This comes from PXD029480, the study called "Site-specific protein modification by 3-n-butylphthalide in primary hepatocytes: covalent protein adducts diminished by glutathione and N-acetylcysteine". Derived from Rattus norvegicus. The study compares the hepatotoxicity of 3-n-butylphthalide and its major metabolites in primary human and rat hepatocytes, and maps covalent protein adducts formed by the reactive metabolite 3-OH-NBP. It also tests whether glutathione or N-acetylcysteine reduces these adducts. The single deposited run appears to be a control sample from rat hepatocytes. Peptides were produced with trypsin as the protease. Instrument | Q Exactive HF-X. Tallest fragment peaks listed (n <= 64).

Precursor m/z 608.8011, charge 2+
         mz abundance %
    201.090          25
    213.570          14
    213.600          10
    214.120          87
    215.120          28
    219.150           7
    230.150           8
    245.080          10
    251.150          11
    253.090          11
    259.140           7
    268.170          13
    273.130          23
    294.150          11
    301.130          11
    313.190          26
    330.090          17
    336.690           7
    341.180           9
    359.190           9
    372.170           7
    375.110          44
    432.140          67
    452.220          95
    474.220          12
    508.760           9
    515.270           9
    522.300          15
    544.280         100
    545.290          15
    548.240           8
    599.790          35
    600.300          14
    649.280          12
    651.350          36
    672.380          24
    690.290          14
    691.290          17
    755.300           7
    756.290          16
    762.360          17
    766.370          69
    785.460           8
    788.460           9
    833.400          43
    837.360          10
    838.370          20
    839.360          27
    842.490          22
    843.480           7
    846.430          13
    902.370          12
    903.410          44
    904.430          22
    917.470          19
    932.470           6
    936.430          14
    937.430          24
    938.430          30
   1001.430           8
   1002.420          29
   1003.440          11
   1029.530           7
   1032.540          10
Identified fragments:
b2: 201.090
y2-NH3: 259.140
y7++: 452.220
y8++: 508.760
y4: 522.300
y9++: 544.280
b5-H2O: 548.240
precursor-H2O++: 599.790
precursor-NH3++: 600.300
y5: 651.350
y6: 766.370
Proposed sequence: EAIHDEFVTR - 99%
Modifications: none
Formula: C53H81N15O18
Calculated mass: 1215.5884 Da
Mass error: -0.6 ppm
Matched intensity: 30%
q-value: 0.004
Taxon: Rattus norvegicus
Precursor neutral mass: 1215.588 Da
Cleavage: one end was not made by the enzyme
Residues the ladder does not order: F7-R10